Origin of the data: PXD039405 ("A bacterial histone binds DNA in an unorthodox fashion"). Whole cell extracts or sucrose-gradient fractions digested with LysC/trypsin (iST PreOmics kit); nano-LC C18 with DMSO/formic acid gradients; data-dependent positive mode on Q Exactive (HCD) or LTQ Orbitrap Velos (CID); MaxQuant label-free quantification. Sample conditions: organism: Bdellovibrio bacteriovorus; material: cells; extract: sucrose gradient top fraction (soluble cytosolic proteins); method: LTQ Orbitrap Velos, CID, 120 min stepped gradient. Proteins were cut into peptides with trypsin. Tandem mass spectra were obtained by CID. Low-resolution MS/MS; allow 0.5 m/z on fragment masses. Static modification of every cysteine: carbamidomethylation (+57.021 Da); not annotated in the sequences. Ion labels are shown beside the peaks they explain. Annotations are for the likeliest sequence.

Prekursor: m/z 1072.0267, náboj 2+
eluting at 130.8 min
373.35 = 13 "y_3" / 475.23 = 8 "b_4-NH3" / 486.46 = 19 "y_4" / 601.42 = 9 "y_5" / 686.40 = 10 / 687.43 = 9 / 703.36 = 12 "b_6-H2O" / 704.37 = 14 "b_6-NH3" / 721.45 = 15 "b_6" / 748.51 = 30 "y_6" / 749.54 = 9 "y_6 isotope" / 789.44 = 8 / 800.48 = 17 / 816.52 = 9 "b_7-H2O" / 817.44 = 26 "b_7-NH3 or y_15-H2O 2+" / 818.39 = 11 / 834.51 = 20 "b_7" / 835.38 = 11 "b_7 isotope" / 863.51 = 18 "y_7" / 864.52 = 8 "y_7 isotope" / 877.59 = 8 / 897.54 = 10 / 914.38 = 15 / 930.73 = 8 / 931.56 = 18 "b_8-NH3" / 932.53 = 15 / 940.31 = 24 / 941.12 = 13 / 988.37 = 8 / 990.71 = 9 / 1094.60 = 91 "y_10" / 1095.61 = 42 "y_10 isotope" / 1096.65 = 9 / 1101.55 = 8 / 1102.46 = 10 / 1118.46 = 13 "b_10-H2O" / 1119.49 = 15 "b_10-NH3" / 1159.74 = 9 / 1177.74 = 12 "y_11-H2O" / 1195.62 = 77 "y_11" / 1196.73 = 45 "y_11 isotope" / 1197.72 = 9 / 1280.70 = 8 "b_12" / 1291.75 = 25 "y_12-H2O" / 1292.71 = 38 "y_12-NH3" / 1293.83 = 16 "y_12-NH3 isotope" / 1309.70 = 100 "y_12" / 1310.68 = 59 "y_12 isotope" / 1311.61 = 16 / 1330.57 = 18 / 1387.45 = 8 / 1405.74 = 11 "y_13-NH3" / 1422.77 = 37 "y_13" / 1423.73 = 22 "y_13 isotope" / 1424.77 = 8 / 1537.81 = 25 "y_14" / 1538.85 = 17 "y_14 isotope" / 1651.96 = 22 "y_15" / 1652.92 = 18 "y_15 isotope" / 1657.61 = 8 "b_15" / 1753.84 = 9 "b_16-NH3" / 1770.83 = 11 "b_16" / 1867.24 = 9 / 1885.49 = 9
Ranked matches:
1. VFNMNDLNTSGSDFDILLK, 0.99
Mods: none | Theoretical neutral mass: 2142.0303 Da | Intensity explained: 78% | Cleavages seen: 11 of 18 | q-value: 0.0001 | Taxon: Bdellovibrio bacteriovorus | Residues whose order the peaks leave open: V1-M4, S10-S12, L17-K19